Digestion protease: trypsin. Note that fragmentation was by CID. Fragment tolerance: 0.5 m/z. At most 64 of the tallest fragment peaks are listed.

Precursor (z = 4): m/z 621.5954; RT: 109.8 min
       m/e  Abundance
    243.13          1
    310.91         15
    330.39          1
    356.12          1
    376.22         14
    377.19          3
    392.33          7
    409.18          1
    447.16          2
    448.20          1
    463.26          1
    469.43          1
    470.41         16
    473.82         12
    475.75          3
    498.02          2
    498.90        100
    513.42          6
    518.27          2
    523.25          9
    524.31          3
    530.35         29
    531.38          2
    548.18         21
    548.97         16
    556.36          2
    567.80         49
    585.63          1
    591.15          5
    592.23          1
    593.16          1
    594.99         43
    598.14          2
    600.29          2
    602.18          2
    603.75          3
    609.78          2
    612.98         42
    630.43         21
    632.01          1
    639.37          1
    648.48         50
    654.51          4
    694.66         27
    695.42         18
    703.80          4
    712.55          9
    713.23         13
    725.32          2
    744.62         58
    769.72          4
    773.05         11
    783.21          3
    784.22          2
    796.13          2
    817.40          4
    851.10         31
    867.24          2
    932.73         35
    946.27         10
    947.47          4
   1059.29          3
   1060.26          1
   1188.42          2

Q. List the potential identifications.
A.
1. (tmt)-IFTPEELEAEVGRYPFK(tmt) - 0.99

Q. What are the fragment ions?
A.
310.91: y3^2+
376.22: y1
377.19: y1 isotope
392.33: y4^2+
470.41: y5^2+
473.82: b6^2+
475.75: y10^3+
498.90: y6^2+
513.42: y11^3+
523.25: y2
524.31: y2 isotope
530.35: b7^2+
548.18: y7^2+
591.15: b3
592.23: b3 isotope
594.99: b8^2+
603.75: y8-18^2+
612.98: y8^2+
630.43: b9^2+
648.48: y9^2+
694.66: b10^2+
703.80: y10-18^2+
713.23: y10^2+
744.62: b11^2+
769.72: y11^2+
773.05: b12^2+
783.21: y4
784.22: y4 isotope
817.40: b5
851.10: b13^2+
932.73: b14^2+
946.27: b6

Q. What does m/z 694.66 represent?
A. The ion b10^2+ gives the peak at m/z 694.66; it corresponds to the first 10 residues (IFTPEELEAE), charge 2+.